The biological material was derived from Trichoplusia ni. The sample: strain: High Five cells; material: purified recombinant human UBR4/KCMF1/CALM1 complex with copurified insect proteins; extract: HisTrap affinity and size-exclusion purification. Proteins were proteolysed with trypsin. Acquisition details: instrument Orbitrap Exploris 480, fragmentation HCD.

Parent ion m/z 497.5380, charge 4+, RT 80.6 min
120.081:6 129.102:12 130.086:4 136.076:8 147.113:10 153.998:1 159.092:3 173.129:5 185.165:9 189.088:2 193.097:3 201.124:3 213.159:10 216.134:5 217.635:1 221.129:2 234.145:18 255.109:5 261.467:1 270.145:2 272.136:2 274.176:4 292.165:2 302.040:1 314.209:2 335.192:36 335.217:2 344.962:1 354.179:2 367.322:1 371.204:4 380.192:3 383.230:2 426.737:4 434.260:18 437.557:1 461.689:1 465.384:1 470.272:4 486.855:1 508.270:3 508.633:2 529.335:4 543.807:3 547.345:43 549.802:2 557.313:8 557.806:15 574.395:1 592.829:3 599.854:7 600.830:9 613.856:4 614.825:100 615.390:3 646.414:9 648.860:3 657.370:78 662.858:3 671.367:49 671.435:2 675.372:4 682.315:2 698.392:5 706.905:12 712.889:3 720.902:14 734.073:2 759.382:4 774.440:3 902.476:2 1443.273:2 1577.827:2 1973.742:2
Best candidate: DRVVPERYVNLVIVTSK, 0.99
Modifications: none; Formula: C89H151N25O26; Monoisotopic mass: 1986.1262 Da; Mass error: -1.7 ppm; Explained intensity: 68%; Backbone bonds with an ion: 13 of 16; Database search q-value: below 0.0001; Protein's organism: Trichoplusia ni
Labelled peaks: y1-18 = 129.102, y1-17 = 130.086, immonium Y = 136.076, y1 = 147.113, y3-18^2+ = 159.092, VT-28 internal = 173.129, LV-28 internal = 185.165, TS internal = 189.088, VT internal = 201.124, LV internal = 213.159, y2-18 = 216.134, y4^2+ = 217.635, y2 = 234.145, b2-17 = 255.109, b2 = 272.136, y5^2+ = 274.176, IVT internal = 314.209, y3 = 335.192, b3-17 = 354.179, b3 = 371.204, b7^2+ = 426.737, y4 = 434.260, b4 = 470.272, b8^2+ = 508.270, y5-18 = 529.335, y5 = 547.345, b9^2+ = 557.806, b10^2+ = 614.825, y6 = 646.414, b11-17^2+ = 662.858, b11^2+ = 671.367, b12^2+ = 720.902, PERYVN internal = 759.382